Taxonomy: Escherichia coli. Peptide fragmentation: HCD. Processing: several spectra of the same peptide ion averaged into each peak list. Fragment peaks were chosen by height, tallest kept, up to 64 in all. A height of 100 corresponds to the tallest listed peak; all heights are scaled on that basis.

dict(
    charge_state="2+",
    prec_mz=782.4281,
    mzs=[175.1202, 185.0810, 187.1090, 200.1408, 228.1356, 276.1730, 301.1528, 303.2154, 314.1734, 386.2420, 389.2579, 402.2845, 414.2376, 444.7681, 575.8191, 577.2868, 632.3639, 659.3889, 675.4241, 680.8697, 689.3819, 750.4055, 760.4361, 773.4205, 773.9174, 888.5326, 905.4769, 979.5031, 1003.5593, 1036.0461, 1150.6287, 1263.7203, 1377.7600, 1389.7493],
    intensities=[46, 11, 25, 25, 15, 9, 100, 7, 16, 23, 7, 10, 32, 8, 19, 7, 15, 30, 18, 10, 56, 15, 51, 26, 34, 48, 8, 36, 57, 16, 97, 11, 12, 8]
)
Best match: SVNIFDKTGAEVKR, probability 99%
Mods: none | Theoretical neutral mass: 1562.8417 Da | Backbone bonds with an ion: 10 of 13 | Protein match: Glutamine--fructose-6-phosphate aminotransferase [isomerizing] (glmS, P17169) | Location: 219-232 | Taxon: Escherichia coli
Matched peaks:
mz,ion
175.1202,y1
303.2154,y2
402.2845,y3
659.3889,y6
760.4361,y7
888.5326,y8
444.7681,y8^2
1003.5593,y9
1150.6287,y10
575.8191,y10^2
1263.7203,y11
632.3639,y11^2
1377.7600,y12
689.3819,y12^2
187.1090,b2
301.1528,b3
414.2376,b4
905.4769,b8
1389.7493,b13
680.8697,y12-NH3^2
386.2420,a4
773.9174,precursor-NH3^2
200.1408,int. NI-CO
228.1356,int. NI